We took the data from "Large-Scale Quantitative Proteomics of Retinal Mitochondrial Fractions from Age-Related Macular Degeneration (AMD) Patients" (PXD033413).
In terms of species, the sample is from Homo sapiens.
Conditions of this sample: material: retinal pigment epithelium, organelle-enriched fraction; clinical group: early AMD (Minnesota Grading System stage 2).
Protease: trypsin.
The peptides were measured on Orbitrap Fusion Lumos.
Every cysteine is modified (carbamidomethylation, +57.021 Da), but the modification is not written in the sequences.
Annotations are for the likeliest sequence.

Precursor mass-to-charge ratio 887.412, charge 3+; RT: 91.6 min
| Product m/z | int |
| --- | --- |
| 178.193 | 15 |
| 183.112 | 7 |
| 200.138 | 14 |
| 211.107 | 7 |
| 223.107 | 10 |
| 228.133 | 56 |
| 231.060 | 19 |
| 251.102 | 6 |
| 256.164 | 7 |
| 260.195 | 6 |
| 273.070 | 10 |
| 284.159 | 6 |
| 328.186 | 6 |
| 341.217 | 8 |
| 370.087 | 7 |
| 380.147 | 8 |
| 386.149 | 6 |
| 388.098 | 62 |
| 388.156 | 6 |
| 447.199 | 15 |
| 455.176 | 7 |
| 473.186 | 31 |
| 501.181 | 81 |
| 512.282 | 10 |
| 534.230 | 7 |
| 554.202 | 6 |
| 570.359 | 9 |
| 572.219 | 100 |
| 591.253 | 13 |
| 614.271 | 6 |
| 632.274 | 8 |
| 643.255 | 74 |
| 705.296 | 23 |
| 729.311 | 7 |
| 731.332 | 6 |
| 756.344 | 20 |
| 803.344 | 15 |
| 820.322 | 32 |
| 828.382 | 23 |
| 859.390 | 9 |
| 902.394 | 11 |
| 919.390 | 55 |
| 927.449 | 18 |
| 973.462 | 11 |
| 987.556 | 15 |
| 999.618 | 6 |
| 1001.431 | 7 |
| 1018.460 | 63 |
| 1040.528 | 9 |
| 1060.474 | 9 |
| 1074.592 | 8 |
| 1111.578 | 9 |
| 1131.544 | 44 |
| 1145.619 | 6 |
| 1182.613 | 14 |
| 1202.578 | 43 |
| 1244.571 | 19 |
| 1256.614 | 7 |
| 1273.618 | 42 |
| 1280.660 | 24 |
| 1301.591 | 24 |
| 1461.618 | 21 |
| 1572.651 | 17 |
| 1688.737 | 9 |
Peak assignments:
228.133	b2+
1301.591	y12+
1461.618	y13+
1244.571	y11+
1572.651	y14-NH3+
803.344	y6+
200.138	a2+
973.462	y8+
512.282	y4+
859.390	b8+
1688.737	y15+
1060.474	y9+
341.217	b3+
211.107	b2-NH3+
614.271	y11-NH3++
260.195	y2+
Peptide matches:
#1 INICGSVDIVQCGPSSAVCMHDLK	near certain
Backbone bonds with an ion: 12 of 23; Source protein: Cation-independent mannose-6-phosphate receptor (IGF2R, P11717); Residues: 66-89; Organism: Homo sapiens; Order not fixed by the main ion series: I1-N2, C4-D8, V10-Q11, P14-S15, A17-V18, C19-M20, H21-D22, L23-K24